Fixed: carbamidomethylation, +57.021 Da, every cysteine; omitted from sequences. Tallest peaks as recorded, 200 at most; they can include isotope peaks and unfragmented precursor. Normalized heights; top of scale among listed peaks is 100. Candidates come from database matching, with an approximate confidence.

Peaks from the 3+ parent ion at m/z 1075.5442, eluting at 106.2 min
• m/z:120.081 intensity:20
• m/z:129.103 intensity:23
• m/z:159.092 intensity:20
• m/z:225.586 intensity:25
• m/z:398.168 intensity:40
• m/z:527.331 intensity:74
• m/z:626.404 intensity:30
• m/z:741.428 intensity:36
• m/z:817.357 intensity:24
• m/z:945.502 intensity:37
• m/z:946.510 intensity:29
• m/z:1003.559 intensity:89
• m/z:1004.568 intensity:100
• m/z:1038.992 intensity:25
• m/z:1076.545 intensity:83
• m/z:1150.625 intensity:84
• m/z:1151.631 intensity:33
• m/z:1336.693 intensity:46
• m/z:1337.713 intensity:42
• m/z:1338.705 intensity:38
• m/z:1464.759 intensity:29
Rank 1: GSEKPSIFVPANDPSSFQWFYVDVPAIAR
Conf.: 90%
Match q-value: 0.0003
From protein: SURF1-like protein (A0A3Q7FU06)
Location: 270-298
Measured neutral mass: 3223.611 Da
Assigned peaks: [(120.081, "imm. F"), (159.092, "imm. W"), (398.168, "int(PAND)"), (527.331, "y5"), (626.404, "y6"), (741.428, "y7"), (945.502, "b9"), (946.510, "b9+i"), (1003.559, "y9"), (1004.568, "y9+i"), (1150.625, "y10"), (1151.631, "y10+i"), (1336.693, "y11"), (1464.759, "y12")]

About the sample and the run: The sample material stems from Solanum lycopersicum. Sample conditions: strain: Micro-Tom; material: stamens from 10 mm floral buds. Proteins were subjected to digestion with trypsin. The spectra were recorded on Q Exactive.